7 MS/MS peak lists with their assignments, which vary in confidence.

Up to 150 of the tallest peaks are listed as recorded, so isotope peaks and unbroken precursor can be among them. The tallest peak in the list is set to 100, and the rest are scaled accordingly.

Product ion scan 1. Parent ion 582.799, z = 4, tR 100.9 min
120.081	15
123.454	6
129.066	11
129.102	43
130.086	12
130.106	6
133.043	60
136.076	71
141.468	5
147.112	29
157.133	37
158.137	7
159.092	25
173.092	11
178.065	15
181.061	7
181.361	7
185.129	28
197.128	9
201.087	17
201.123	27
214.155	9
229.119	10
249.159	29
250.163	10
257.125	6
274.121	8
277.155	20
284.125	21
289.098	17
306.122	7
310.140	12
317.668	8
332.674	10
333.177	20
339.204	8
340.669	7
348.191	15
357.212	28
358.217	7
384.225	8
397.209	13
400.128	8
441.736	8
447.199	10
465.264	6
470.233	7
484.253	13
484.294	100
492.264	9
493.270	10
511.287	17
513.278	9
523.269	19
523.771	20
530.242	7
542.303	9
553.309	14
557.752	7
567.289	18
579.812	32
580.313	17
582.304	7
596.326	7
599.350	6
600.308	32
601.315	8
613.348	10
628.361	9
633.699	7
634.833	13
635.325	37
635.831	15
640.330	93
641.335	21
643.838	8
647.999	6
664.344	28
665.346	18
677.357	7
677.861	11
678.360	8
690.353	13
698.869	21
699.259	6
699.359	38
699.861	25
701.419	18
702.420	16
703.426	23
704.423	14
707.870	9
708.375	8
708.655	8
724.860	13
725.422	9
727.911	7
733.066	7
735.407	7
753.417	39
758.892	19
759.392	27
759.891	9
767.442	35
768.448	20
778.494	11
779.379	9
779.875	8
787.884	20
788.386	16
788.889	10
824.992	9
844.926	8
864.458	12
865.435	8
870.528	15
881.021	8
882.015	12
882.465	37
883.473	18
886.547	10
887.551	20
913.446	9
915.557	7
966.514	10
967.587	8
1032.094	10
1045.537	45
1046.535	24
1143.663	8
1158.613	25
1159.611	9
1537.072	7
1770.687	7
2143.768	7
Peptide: KLDPGEIC(+57.02)QQLYDTIRSYK picked at isotope +1
Probability: 0.99
Elemental formula: C102H163N27O33S
Monoisotopic mass: 2326.1627 Da
Intensity explained: 54%
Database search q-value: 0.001
Neutral mass: 2327.167 Da (M+1 peak)
Residues the ladder does not order: K1-D3, P4-G5, T14-I15, S17-Y18
Fragment annotation: 640.330 b_6 | 136.076 imm Y | 133.043 imm C(cam) | 1045.537 y_8 | 129.102 y_1-H2O | 753.417 b_7 | 699.359 y_11-NH3++ | 882.465 y_7 | 635.325 y_10-NH3++ | 767.442 y_6 | 579.812 y_9++ | 147.112 y_1 | 357.212 b_3 | 201.123 int. LD-CO | 1158.613 y_9 | 699.861 y_11-NH3++ iso1 | 1046.535 y_8 iso1 | 284.125 int. PGE | 641.335 b_6 iso1 | 698.869 y_11-H2O++ | 787.884 y_12++ | 277.155 y_4++ | 768.448 y_6 iso1 | 523.771 y_8++ iso1 | 523.269 y_8++ | 883.473 y_7 iso1 | 511.287 b_5 | 580.313 y_9++ iso1 | 289.098 int. C(+57.02)Q | 788.386 y_12++ iso1 | 635.831 y_10-NH3++ iso1 | 553.309 y_4 | 397.209 y_3 | 634.833 y_10-H2O++ | 130.086 y_1-NH3 | 864.458 y_7-H2O | 788.889 y_12++ iso2 | 493.270 b_5-H2O | 229.119 int. LD | 779.379 y_12-NH3++ | 913.446 b_8 | 725.422 a_7 | 1159.611 y_9 iso1 | 707.870 y_11++ | 708.375 y_11++ iso1 | 384.225 y_6++ | 274.121 int. IC(+57.02) | 339.204 b_3-H2O | 779.875 y_12-NH3++ iso1 | 441.736 y_7++ | 643.838 y_10++ | 865.435 y_7-NH3 | 735.407 b_7-H2O | 530.242 int. IC(+57.02)QQ | 358.217 b_3 iso1 | 130.106 y_1-H2O iso1 | 257.125 int. QQ

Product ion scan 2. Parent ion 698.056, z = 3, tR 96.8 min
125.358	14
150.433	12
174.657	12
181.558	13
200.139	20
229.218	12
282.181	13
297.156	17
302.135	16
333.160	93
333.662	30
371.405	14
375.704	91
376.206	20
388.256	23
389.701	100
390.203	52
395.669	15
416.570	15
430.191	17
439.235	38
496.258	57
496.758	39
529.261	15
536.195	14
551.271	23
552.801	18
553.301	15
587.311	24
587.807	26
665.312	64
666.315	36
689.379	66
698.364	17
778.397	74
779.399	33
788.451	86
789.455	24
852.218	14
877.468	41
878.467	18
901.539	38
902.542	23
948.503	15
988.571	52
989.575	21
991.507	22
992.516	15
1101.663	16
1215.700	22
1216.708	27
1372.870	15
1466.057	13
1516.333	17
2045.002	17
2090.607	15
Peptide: (+43.01)-RHDVNIVNLSLVSDVQIK
Probability: 0.70
Neutral mass: 2091.146 Da
Fragment annotation: 389.701 b_6++ | 333.160 b_5++ | 788.451 y_7 | 778.397 b_6 | 689.379 y_6 | 665.312 b_5 | 496.258 b_8++ | 988.571 y_9 | 390.203 b_6++ iso1 | 877.468 b_7 | 496.758 b_8++ iso1 | 439.235 b_7++ | 901.539 y_8 | 666.315 b_5 iso1 | 779.399 b_6 iso1 | 333.662 b_5++ iso1 | 1216.708 y_11 iso1 | 587.807 b_10-NH3++ | 587.311 b_10-H2O++ | 789.455 y_7 iso1 | 551.271 b_4 | 902.542 y_8 iso1 | 388.256 y_3 | 991.507 b_8 | 1215.700 y_11 | 989.575 y_9 iso1 | 552.801 b_9++ | 878.467 b_7 iso1 | 430.191 int. SDVQ | 302.135 int. VSD | 1101.663 y_10 | 553.301 b_9++ iso1 | 992.516 b_8 iso1

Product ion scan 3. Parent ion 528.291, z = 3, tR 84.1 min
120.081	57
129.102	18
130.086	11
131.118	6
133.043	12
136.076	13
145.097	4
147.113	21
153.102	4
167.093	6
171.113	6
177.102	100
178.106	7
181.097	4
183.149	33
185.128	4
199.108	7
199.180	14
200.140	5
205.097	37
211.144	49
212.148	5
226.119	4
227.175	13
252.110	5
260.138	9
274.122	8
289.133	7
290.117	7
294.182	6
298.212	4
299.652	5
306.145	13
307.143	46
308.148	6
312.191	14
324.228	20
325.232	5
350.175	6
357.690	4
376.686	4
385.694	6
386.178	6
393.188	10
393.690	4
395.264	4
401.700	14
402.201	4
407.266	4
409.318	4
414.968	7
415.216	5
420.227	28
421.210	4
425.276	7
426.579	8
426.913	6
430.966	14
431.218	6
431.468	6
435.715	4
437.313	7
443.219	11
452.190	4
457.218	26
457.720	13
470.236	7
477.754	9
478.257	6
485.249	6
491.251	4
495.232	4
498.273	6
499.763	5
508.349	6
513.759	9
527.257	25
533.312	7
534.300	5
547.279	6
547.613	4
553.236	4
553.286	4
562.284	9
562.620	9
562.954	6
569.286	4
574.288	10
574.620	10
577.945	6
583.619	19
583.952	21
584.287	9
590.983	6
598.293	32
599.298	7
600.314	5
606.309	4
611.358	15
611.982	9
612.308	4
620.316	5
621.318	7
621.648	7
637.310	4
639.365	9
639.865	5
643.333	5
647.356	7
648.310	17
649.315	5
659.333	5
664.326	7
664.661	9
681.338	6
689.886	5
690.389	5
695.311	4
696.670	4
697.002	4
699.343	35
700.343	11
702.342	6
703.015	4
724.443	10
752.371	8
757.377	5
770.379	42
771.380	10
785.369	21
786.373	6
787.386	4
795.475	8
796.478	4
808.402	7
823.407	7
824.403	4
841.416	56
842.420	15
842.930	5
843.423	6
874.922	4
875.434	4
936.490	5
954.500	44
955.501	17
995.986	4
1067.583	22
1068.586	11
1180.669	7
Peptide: GFTPLILAATAGH(+57.02)EK
Probability: 0.60
Next best: GFTPLILAATAGHE(+57.02)K (0.15)
These differ only in where the modification sits.
Neutral mass: 1581.851 Da
Fragment annotation, taking the likeliest candidate: 177.102 a_2 | 120.081 imm F | 841.416 y_8 | 211.144 int. PL | 954.500 y_9 | 770.379 y_7 | 205.097 b_2 | 699.343 y_6 | 183.149 int. PL-CO | 598.293 y_5 | 1067.583 y_10 | 147.113 y_1 | 324.228 int. PLI | 129.102 y_1-H2O | 955.501 y_9 iso1 | 611.358 b_6-H2O | 842.420 y_8 iso1 | 312.191 int. TPL | 199.180 int. LI-CO | 306.145 b_3 | 227.175 int. LI | 1068.586 y_10 iso1 | 700.343 y_6 iso1 | 130.086 y_1-NH3 | 771.380 y_7 iso1 | 724.443 b_7-H2O | 639.365 y_12++ | 477.754 y_9++ | 426.579 y_12+++ | 795.475 b_8-H2O | 752.371 y_7-H2O | 437.313 int. PLIL | 199.108 int. TP | 1180.669 y_11 | 425.276 int. TPLI | 178.106 a_2 iso1 | 823.407 y_8-H2O | 470.236 y_3 | 599.298 y_5 iso1 | 498.273 b_5-H2O | 681.338 y_6-H2O | 385.694 y_7++ | 508.349 int. PLILA | 294.182 int. TPL-H2O | 350.175 y_6++ | 843.423 y_8 iso2 | 478.257 y_9++ iso1 | 171.113 int. TP-CO | 426.913 y_12+++ iso1 | 639.865 y_12++ iso1 | 325.232 int. PLI iso1 | 534.300 y_10++ | 212.148 int. PL iso1 | 299.652 y_5++ | 252.110 int. GH(+57.02) | 689.886 y_13++ | 936.490 y_9-H2O | 690.389 y_13++ iso1 | 452.190 int. AGH(+57.02)E | 181.097 int. TP-H2O | 421.210 y_8++ | 185.128 int. LA | 824.403 y_8-H2O iso1 | 796.478 b_8-H2O iso1 | 376.686 y_7-H2O++ | 298.212 int. ILA

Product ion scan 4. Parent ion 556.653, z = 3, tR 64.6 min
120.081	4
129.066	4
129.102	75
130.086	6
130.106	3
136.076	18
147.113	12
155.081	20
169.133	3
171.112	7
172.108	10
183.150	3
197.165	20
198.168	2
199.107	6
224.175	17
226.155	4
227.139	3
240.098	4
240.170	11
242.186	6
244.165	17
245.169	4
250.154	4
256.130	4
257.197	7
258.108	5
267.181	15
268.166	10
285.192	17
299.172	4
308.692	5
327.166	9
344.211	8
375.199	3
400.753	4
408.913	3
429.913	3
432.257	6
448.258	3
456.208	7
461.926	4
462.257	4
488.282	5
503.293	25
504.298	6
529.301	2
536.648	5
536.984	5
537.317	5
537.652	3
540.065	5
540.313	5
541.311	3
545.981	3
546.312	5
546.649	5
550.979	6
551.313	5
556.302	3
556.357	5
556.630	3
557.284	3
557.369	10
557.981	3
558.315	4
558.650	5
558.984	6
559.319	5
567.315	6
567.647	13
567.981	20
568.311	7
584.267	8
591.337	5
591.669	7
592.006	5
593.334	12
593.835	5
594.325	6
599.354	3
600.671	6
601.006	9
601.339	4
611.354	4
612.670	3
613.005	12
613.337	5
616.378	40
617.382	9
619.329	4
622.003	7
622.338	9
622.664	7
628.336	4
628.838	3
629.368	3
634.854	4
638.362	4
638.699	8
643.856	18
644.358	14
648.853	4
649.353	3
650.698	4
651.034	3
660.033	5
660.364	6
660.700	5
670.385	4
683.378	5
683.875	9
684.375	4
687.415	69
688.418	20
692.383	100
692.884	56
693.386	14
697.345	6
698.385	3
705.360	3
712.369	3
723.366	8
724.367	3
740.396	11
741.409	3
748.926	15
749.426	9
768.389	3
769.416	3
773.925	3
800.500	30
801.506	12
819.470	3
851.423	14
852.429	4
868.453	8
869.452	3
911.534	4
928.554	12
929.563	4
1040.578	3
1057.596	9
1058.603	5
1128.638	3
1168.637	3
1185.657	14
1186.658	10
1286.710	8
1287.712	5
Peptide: (+43.01)-KLPTGAEQLALAREK
Probability: 0.90
Elemental formula: C72H126N22O23
Monoisotopic mass: 1666.9366 Da
Intensity explained: 66%
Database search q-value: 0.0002
Neutral mass: 1666.937 Da
Residues the ladder does not order: R13-E14
Fragment annotation: 692.383 y_13++ | 129.102 y_1-H2O | 687.415 y_6 | 692.884 y_13++ iso1 | 616.378 y_5 | 800.500 y_7 | 503.293 y_4 | 688.418 y_6 iso1 | 643.856 y_12++ | 285.192 b_2 | 748.926 y_14++ | 267.181 b_2-H2O | 1185.657 y_11 | 644.358 y_12++ iso1 | 851.423 b_8-NH3 | 693.386 y_13++ iso2 | 593.334 y_11++ | 928.554 y_8 | 147.113 y_1 | 801.506 y_7 iso1 | 740.396 b_7 | 1186.658 y_11 iso1 | 268.166 b_2-NH3 | 172.108 b_1 | 617.382 y_5 iso1 | 683.875 y_13-NH3++ | 1057.596 y_9 | 749.426 y_14++ iso1 | 327.166 int. PTGA | 584.267 int. PTGAEQ | 1286.710 y_12 | 723.366 b_7-NH3 | 868.453 b_8 | 344.211 y_6++ | 171.112 int. PT-CO | 257.197 a_2 | 456.208 int. PTGAE | 594.325 b_6-NH3 | 550.979 precursor-NH3+++ | 130.086 y_1-NH3 | 199.107 int. PT | 432.257 y_3 | 504.298 y_4 iso1 | 308.692 y_5++ | 683.378 y_13-H2O++ | 1287.712 y_12 iso1 | 593.835 y_11++ iso1 | 540.313 b_5 | 258.108 int. EQ | 551.313 precursor-NH3+++ iso1 | 1058.603 y_9 iso1 | 400.753 y_7++ | 852.429 b_8-NH3 iso1 | 461.926 y_13+++ | 256.130 int. PTG | 911.534 y_8-NH3 | 684.375 y_13-NH3++ iso1 | 611.354 b_6 | 129.066 int. GA | 670.385 y_6-NH3 | 634.854 y_12-H2O++ | 240.098 int. EQ-H2O | 929.563 y_8 iso1 | 462.257 y_13+++ iso1 | 130.106 y_1-H2O iso1 | 1040.578 y_9-NH3 | 1128.638 y_10 | 1168.637 y_11-NH3 | 724.367 b_7-NH3 iso1 | 869.452 b_8 iso1 | 599.354 y_5-NH3 | 529.301 y_9++

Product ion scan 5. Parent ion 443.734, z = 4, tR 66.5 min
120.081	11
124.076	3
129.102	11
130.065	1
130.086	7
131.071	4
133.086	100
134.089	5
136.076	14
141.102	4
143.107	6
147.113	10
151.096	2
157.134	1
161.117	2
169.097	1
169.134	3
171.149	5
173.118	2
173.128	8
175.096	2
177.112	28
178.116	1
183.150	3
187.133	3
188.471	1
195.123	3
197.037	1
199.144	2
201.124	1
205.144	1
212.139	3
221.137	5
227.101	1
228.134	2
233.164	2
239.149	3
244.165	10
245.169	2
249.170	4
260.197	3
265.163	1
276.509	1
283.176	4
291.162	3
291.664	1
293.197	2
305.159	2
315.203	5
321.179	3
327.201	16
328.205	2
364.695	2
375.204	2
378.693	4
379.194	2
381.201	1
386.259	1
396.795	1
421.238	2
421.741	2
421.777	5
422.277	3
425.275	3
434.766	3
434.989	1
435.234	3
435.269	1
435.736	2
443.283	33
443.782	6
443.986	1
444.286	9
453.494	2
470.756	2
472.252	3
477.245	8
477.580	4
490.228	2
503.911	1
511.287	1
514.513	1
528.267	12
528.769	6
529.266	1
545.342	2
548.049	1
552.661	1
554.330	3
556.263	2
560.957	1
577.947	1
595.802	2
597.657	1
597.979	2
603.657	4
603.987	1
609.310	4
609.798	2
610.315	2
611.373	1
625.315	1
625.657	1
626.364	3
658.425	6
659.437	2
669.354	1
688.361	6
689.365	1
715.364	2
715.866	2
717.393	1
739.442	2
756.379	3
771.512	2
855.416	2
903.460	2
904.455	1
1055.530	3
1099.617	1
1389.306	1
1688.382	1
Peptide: SIDRHFIADYAS(-18.01)VAPK
Probability: 0.85
Elemental formula: C81H122N22O23
Monoisotopic mass: 1770.9053 Da
Intensity explained: 26%
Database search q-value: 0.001
Neutral mass: 1770.907 Da
Residues the ladder does not order: S1-I2, D3-R4, A11-V13
Fragment annotation: 136.076 imm Y | 528.267 b_9++ | 129.102 y_1-H2O | 120.081 imm F | 244.165 y_2 | 147.113 y_1 | 173.128 a_2 | 130.086 y_1-NH3 | 528.769 b_9++ iso1 | 315.203 y_3 | 609.310 b_5 | 378.693 b_6++ | 554.330 y_6 | 1055.530 b_9 | 472.252 b_4 | 435.234 b_7++ | 756.379 b_6 | 610.315 b_5 iso1 | 470.756 b_8++ | 435.736 b_7++ iso1 | 903.460 y_9 | 379.194 b_6++ iso1 | 305.159 b_5++ | 556.263 int. DRHF | 609.798 b_10++ | 245.169 y_2 iso1 | 717.393 y_7 | 529.266 b_9++ iso2 | 201.124 b_2

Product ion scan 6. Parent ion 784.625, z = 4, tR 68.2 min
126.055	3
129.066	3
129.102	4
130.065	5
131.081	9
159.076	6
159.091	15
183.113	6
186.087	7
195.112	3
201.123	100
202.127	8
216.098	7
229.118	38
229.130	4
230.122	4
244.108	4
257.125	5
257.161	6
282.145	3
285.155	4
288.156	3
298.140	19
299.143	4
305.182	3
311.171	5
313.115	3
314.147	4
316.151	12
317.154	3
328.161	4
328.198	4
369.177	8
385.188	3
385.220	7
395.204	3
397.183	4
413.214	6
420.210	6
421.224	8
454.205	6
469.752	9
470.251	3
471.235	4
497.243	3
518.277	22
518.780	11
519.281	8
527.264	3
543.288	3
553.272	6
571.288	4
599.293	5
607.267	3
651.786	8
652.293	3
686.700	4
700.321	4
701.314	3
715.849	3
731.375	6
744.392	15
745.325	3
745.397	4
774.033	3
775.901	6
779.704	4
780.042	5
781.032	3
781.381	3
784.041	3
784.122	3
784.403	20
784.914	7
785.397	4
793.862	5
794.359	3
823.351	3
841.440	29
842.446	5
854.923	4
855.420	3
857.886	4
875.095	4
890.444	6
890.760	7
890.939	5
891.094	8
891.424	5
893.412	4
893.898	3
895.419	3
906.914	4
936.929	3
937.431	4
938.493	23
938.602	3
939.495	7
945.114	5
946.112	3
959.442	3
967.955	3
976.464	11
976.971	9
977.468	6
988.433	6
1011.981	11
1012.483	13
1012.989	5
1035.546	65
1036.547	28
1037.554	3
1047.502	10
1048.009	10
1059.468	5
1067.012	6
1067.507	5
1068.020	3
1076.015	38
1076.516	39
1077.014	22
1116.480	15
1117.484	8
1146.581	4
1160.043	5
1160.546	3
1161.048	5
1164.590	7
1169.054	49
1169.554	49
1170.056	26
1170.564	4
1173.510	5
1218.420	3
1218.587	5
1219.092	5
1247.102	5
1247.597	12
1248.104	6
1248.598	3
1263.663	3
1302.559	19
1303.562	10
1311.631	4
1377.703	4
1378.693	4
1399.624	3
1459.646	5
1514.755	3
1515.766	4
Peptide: DLSAGAGAGVWGAAGDAH(+57.02)HNVEPPPPQVDASK
Probability: 0.75
Next best: DLSAGAGAGVWGAAGDAHH(+57.02)NVEPPPPQVDASK (0.15)
These differ only in where the modification sits.
Neutral mass: 3134.471 Da
Fragment annotation, taking the likeliest candidate: 201.123 a_2 | 1035.546 y_10 | 1169.054 y_22++ | 1169.554 y_22++ iso1 | 1076.516 y_21++ iso1 | 229.118 b_2 | 1076.015 y_21++ | 841.440 y_8 | 1036.547 y_10 iso1 | 1170.056 y_22++ iso2 | 938.493 y_9 | 518.277 y_10++ | 1077.014 y_21++ iso2 | 298.140 b_3-H2O | 159.091 imm W | 744.392 y_7 | 1012.483 y_19++ iso1 | 316.151 b_3 | 1247.597 y_24++ iso1 | 976.464 y_18++ | 518.780 y_10++ iso1 | 1011.981 y_19++ | 1048.009 y_20++ iso1 | 1047.502 y_20++ | 131.081 int. SA-CO | 469.752 y_9++ | 976.971 y_18++ iso1 | 421.224 y_8++ | 519.281 y_10++ iso2 | 202.127 a_2 iso1 | 369.177 b_4-H2O | 216.098 int. SAG | 939.495 y_9 iso1 | 186.087 int. GAG | 1164.590 y_11 | 977.468 y_18++ iso2 | 890.444 y_16++ | 1248.104 y_24++ iso2 | 159.076 int. SA | 420.210 y_4 | 1067.012 y_21-H2O++ | 257.125 int. AGAG | 1247.102 y_24++ | 1161.048 y_22-H2O++ iso2 | 1218.587 y_23++ | 1012.989 y_19++ iso2 | 1067.507 y_21-H2O++ iso1 | 890.939 y_16++ iso1 | 780.042 y_22+++ iso1 | 842.446 y_8 iso1 | 1219.092 y_23++ iso1 | 1160.043 y_22-H2O++ | 854.923 y_15++ | 1170.564 y_22++ iso3 | 1146.581 y_11-H2O | 244.108 int. WG | 745.397 y_7 iso1 | 129.102 y_1-H2O | 700.321 b_9 | 285.155 int. GAGV | 937.431 b_20++ iso1 | 1515.766 y_14 iso1 | 1377.703 y_13 | 299.143 b_3-H2O iso1 | 779.704 y_22+++ | 230.122 b_2 iso1 | 1514.755 y_14 | 129.066 int. AG | 470.251 y_9++ iso1 | 781.381 b_10-H2O | 1037.554 y_10 iso2 | 1248.598 y_24++ iso3 | 855.420 y_15++ iso1 | 305.182 y_3 | 1263.663 y_12 | 317.154 b_3 iso1 | 1160.546 y_22-H2O++ iso1 | 195.112 int. PP | 967.955 y_18-NH3++ | 936.929 b_20++ | 288.156 a_3

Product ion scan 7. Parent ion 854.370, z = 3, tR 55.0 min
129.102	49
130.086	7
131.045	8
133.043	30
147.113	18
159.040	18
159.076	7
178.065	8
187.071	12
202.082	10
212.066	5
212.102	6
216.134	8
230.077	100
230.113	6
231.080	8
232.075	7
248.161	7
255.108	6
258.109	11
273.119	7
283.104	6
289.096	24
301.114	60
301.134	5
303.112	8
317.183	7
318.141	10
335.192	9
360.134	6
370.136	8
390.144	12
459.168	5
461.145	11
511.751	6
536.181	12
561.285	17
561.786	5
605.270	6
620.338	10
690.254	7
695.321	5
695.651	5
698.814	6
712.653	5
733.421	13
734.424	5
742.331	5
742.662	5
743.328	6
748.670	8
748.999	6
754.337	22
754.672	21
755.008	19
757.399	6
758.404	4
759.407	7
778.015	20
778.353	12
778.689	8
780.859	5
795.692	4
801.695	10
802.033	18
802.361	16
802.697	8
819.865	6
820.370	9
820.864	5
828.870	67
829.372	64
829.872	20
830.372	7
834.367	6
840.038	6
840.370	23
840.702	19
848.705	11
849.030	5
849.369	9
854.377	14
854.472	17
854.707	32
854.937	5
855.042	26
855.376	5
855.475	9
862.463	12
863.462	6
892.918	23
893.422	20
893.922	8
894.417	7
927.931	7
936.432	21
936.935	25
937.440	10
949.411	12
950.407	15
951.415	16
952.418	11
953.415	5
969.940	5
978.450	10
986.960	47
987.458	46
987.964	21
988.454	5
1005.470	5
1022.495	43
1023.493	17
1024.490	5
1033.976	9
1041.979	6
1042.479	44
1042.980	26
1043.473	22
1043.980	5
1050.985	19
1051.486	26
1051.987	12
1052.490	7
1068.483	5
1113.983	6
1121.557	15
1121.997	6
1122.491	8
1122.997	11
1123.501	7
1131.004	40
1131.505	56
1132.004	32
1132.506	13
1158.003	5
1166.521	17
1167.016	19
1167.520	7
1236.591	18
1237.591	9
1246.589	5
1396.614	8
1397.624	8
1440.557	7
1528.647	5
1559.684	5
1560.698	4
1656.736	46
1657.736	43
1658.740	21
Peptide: (+43.01)-DAAC(+57.02)QTSKPYC(+57.02)DVC(+57.02)EIRESTK
Probability: 0.90
Elemental formula: C102H165N31O40S3
Monoisotopic mass: 2560.0992 Da
Intensity explained: 84%
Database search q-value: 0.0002
Neutral mass: 2560.088 Da
Residues the ladder does not order: R17-E18
Fragment annotation: 230.077 b_2 | 828.870 y_13++ | 829.372 y_13++ iso1 | 301.114 b_3 | 1131.505 y_18++ iso1 | 129.102 y_1-H2O | 986.960 y_16++ | 987.458 y_16++ iso1 | 1656.736 y_13 | 1042.479 y_17-NH3++ | 1022.495 y_8 | 1657.736 y_13 iso1 | 1131.004 y_18++ | 1132.004 y_18++ iso2 | 854.707 precursor+++ iso1 | 133.043 imm C(cam) | 1042.980 y_17-NH3++ iso1 | 855.042 precursor+++ iso2 | 1051.486 y_17++ iso1 | 936.935 y_15++ iso1 | 289.096 int. C(+57.02)Q | 892.918 y_14++ | 1043.473 y_17-NH3++ iso2 | 754.337 y_18+++ | 754.672 y_18+++ iso1 | 987.964 y_16++ iso2 | 936.432 y_15++ | 1658.740 y_13 iso2 | 893.422 y_14++ iso1 | 778.015 y_19+++ | 829.872 y_13++ iso2 | 1167.016 y_19++ iso1 | 755.008 y_18+++ iso2 | 1050.985 y_17++ | 147.113 y_1 | 1236.591 y_10 | 802.033 y_20+++ iso1 | 159.040 b_1 | 561.285 y_9++ | 1023.493 y_8 iso1 | 1166.521 y_19++ | 802.361 y_20+++ iso2 | 1121.557 y_9 | 854.377 precursor+++ | 733.421 y_6 | 1132.506 y_18++ iso3 | 778.353 y_19+++ iso1 | 862.463 y_7 | 536.181 int. PYC(+57.02)D | 390.144 int. C(+57.02)QT | 1051.987 y_17++ iso2 | 848.705 precursor-NH3+++ | 1122.997 y_18-H2O++ iso2 | 461.145 b_4 | 937.440 y_15++ iso2 | 978.450 y_16-NH3++ | 202.082 a_2 | 801.695 y_20+++ | 620.338 y_5 | 820.370 y_13-H2O++ iso1 | 335.192 y_3 | 1237.591 y_10 iso1 | 778.689 y_19+++ iso2 | 1396.614 y_11 | 231.080 b_2 iso1 | 303.112 int. AAC(+57.02) | 893.922 y_14++ iso2 | 1397.624 y_11 iso1 | 1122.491 y_18-H2O++ iso1 | 131.045 a_1 | 802.697 y_20+++ iso3 | 216.134 int. SK | 130.086 y_1-NH3 | 690.254 b_6 | 248.161 y_2 | 1123.501 y_18-H2O++ iso3 | 1440.557 b_12 | 317.183 y_3-H2O | 273.119 a_3 | 894.417 y_14++ iso3 | 1052.490 y_17++ iso3 | 1167.520 y_19++ iso2 | 232.075 int. AC(+57.02) | 830.372 y_13++ iso3 | 927.931 y_15-NH3++ | 698.814 y_11++ | 360.134 int. AC(+57.02)Q | 230.113 int. QT | 1041.979 y_17-H2O++ | 511.751 y_8++ | 212.102 int. QT-H2O | 283.104 b_3-H2O | 819.865 y_13-H2O++ | 1121.997 y_18-H2O++ | 863.462 y_7 iso1 | 1005.470 y_8-NH3 | 1024.490 y_8 iso2 | 820.864 y_13-H2O++ iso2 | 1559.684 y_12 | 855.376 precursor+++ iso3 | 212.066 b_2-H2O | 734.424 y_6 iso1 | 1043.980 y_17-NH3++ iso3 | 561.786 y_9++ iso1 | 1158.003 y_19-NH3++ | 1560.698 y_12 iso1

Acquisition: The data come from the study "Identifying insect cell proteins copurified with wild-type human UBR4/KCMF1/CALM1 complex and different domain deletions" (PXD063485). The sample was prepared from Trichoplusia ni. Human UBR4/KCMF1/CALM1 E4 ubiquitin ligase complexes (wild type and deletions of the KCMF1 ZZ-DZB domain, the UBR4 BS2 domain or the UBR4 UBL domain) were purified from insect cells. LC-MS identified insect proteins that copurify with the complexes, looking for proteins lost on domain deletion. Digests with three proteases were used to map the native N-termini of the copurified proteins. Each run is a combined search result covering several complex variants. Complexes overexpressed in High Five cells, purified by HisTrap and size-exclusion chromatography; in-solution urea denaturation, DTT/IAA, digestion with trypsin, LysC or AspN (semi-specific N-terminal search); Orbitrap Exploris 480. Sample conditions: strain: High Five cells; material: purified recombinant human UBR4/KCMF1/CALM1 complex with copurified insect proteins; extract: HisTrap affinity and size-exclusion purification. Enzyme used for proteolysis: trypsin. Acquired on Orbitrap Exploris 480 with HCD.